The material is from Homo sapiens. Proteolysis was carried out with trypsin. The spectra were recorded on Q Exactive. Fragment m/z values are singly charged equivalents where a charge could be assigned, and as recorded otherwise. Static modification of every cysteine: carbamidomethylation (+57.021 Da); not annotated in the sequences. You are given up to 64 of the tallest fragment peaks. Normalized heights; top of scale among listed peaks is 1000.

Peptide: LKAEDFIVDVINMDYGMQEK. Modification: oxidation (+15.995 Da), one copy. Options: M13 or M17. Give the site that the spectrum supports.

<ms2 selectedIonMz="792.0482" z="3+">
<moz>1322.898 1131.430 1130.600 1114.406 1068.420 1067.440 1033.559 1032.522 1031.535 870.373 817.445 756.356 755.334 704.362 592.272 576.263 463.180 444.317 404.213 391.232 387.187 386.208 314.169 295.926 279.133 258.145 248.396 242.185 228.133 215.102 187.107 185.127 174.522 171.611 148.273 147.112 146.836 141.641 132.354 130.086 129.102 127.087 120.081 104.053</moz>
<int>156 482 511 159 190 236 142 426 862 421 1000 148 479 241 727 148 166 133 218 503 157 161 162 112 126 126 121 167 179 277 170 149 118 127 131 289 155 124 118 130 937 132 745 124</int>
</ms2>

Fits M13, not M17: y5 at 592.272, y6 at 755.334 and y7 at 870.373. M13 is the modified position, so the peptide reads LKAEDFIVDVINM[Oxidation]DYGMQEK.

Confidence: 99%
What each peak is: 817.445 [b7]; 129.102 [y1-H2O]; 1031.535 [b9]; 120.081 [F immonium]; 592.272 [y5]; 1130.600 [b10]; 1131.430 [y9]; 755.334 [y6]; 870.373 [y7]; 147.112 [y1]; 215.102 [VD internal]; 704.362 [b6]; 1067.440 [y9-CH4SO]; 404.213 [y3]; 228.133 [IN internal]; 187.107 [VD-CO internal]; 242.185 [b2]; 463.180 [AEDF internal]; 314.169 [VDV internal]; 1114.406 [y9-NH3]; 387.187 [y3-NH3]; 130.086 [y1-NH3]; 258.145 [y2-H2O]; 104.053 [M immonium]